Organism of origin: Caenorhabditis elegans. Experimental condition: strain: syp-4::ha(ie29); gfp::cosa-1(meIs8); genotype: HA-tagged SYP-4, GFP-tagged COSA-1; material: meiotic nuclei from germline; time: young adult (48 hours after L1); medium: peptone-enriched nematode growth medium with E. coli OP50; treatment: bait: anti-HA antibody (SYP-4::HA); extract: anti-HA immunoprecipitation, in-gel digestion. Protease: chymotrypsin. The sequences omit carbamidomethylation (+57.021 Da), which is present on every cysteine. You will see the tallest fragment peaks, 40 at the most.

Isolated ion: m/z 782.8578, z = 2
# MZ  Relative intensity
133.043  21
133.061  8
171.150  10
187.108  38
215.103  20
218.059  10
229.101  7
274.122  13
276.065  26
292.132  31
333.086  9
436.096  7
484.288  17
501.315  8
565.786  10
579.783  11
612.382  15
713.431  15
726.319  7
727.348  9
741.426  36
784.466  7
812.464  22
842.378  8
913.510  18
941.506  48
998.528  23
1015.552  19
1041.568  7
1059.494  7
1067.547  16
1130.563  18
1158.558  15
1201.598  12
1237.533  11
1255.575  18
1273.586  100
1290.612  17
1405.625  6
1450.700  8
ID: DVIRKEAEGCDCL
How sure: 0.99
Modifications: only the fixed ones
Monoisotopic mass: 1563.7021 Da
Precursor error: -0.7 ppm
Matched intensity: 78%
Bonds covered: 10 of 12
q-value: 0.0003
Precursor neutral mass: 1563.701 Da
Order not fixed by the main ion series: D1-V2, C12-L13
Assigned peaks:
| m/z | ion |
|---|---|
| 292.132 | y2 |
| 1237.533 | y10 |
| 215.103 | b2 |
| 484.288 | b4 |
| 612.382 | b5 |
| 741.426 | b6 |
| 812.464 | b7 |
| 941.506 | b8 |
| 998.528 | b9 |
| 1158.558 | b10 |
| 579.783 | b10^2 |
| 1273.586 | b11 |
| 274.122 | y2-H2O |
| 1255.575 | b11-H2O |
| 187.108 | a2 |
| 713.431 | a6 |
| 784.466 | a7 |
| 913.510 | a8 |
| 1130.563 | a10 |
| 218.059 | internal GC |
| 276.065 | internal CD |
| 333.086 | internal GCD |
| 436.096 | internal CDC |
| 133.043 | imm(C(cam)) |